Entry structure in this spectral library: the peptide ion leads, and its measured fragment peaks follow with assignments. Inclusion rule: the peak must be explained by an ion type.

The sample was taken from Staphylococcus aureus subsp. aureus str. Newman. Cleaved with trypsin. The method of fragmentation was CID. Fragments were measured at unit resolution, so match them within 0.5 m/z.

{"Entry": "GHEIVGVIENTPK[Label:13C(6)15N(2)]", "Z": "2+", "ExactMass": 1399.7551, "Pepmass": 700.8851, "x": [306.14, 324.15, 409.30, 437.28, 467.39, 508.32, 518.40, 536.33, 579.36, 593.37, 596.40, 664.50, 674.53, 691.82, 709.45, 805.54, 806.50, 808.56, 847.56, 865.57, 866.65, 934.62, 964.70, 965.51, 1048.67, 1077.71, 1149.75, 1206.78], "ab": [9, 32, 5, 25, 4, 7, 6, 47, 4, 12, 12, 7, 14, 79, 15, 11, 4, 11, 5, 100, 3, 6, 60, 3, 3, 35, 8, 35], "label": ["b3-H2O", "b3", "a4", "b4", "y4", "a5", "b5-H2O", "b5", "y5-NH3", "b6", "y5", "a7", "b7-H2O", "p-H2O²⁺", "y6", "b8", "b8+i", "y7", "y8-H2O", "y8", "y8+i", "b9", "y9", "y9+i", "b10", "y10", "b11", "y11"]}
Conf.: 99%